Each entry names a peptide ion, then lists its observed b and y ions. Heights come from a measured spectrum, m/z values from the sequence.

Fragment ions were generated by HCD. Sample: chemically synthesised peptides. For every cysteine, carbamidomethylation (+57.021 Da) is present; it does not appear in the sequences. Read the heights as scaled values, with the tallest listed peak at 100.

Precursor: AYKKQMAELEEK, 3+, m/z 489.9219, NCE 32
```text
147.113 (43.8) (y1)
235.108 (19.9) (b2)
259.645 (2.0) (y4++)
276.155 (60.0) (y2)
310.182 (4.7) (b5++)
363.203 (2.7) (b3)
375.702 (6.9) (b6++)
405.198 (22.0) (y3)
411.221 (5.0) (b7++)
425.205 (2.4) (y7++)
475.742 (10.3) (b8++)
491.298 (5.8) (b4)
518.282 (56.9) (y4)
532.284 (10.1) (b9++)
553.282 (36.7) (y9++)
596.805 (8.9) (b10++)
617.329 (100.0) (y10++)
619.356 (10.9) (b5)
647.325 (52.1) (y5)
661.326 (4.5) (b11++)
698.861 (39.6) (y11++)
718.362 (59.3) (y6)
750.397 (13.1) (b6)
821.434 (3.9) (b7)
849.402 (30.2) (y7)
950.476 (7.6) (b8)
977.461 (22.9) (y8)
1063.560 (3.0) (b9)
1105.556 (20.1) (y9)
```

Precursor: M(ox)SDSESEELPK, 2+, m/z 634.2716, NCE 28
```text
147.113 (33.1) (y1)
235.075 (49.8) (b2)
244.166 (100.0) (y2)
350.102 (19.7) (b3)
357.250 (14.0) (y3)
566.176 (6.7) (b5)
615.335 (14.3) (y5)
702.367 (56.9) (y6)
831.409 (21.9) (y7)
911.293 (7.1) (b8)
918.441 (42.9) (y8)
1024.378 (5.0) (b9)
1033.468 (42.9) (y9)
1120.500 (29.9) (y10)
```

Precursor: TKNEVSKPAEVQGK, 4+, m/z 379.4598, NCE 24
```text
147.113 (7.4) (y1)
166.600 (2.5) (y3++)
204.134 (27.9) (y2)
216.134 (45.1) (y4++)
230.150 (15.0) (b2)
237.121 (7.1) (b4++)
286.656 (4.5) (b5++)
315.178 (3.7) (y9+++)
316.174 (7.5) (y6++)
332.193 (32.1) (y3)
344.193 (10.0) (b3)
348.201 (0.9) (y10+++)
362.193 (1.3) (b10+++)
364.701 (33.9) (y7++)
428.748 (4.6) (y8++)
431.261 (25.7) (y4)
442.745 (1.0) (b8++)
471.928 (16.9) (y13+++)
472.264 (53.1) (y9++)
473.235 (51.8) (b4)
478.264 (7.2) (b9++)
521.798 (8.8) (y10++)
542.785 (25.7) (b10++)
560.304 (6.9) (y5)
572.304 (12.5) (b5)
592.320 (4.7) (b11++)
631.341 (7.6) (y6)
643.341 (2.2) (y12++)
659.336 (5.6) (b6)
728.394 (100.0) (y7)
787.431 (1.9) (b7)
```

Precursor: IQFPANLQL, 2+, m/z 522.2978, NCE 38
```text
132.102 (21.9) (y1)
242.150 (100.0) (b2)
260.160 (7.5) (y2)
389.218 (25.3) (b3)
486.271 (12.2) (b4)
557.308 (10.4) (b5)
671.351 (21.6) (b6)
784.435 (4.4) (b7)
```

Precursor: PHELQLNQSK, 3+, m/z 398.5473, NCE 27
```text
147.113 (11.1) (y1)
182.584 (2.0) (b3++)
234.145 (25.0) (y2)
235.119 (77.0) (b2)
238.627 (3.3) (y4++)
239.126 (9.1) (b4++)
295.169 (4.9) (y5++)
303.156 (28.5) (b5++)
359.198 (1.4) (y6++)
359.698 (1.3) (b6++)
362.203 (16.8) (y3)
364.162 (60.4) (b3)
416.719 (1.8) (b7++)
476.246 (100.0) (y4)
477.246 (79.2) (b4)
480.749 (4.3) (b8++)
548.791 (1.6) (y9++)
589.330 (73.8) (y5)
605.304 (47.4) (b5)
717.389 (2.8) (y6)
718.388 (7.3) (b6)
832.431 (1.1) (b7)
```

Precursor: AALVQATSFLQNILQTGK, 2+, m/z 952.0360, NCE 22
```text
204.134 (56.0) (y2)
256.166 (52.1) (b3)
305.182 (100.0) (y3)
355.234 (40.8) (b4)
433.241 (53.3) (y4)
483.293 (24.0) (b5)
546.325 (52.7) (y5)
554.330 (53.9) (b6)
655.377 (35.1) (b7)
659.409 (12.0) (y6)
742.409 (21.3) (b8)
773.452 (58.0) (y7)
774.923 (33.6) (y14++)
824.457 (22.8) (y15++)
889.478 (16.6) (b9)
901.510 (49.8) (y8)
1002.562 (21.2) (b10)
1014.594 (49.0) (y9)
1161.663 (41.1) (y10)
1248.695 (69.6) (y11)
1349.742 (63.1) (y12)
1357.747 (28.7) (b13)
1420.779 (58.9) (y13)
1470.832 (17.8) (b14)
1548.838 (38.3) (y14)
```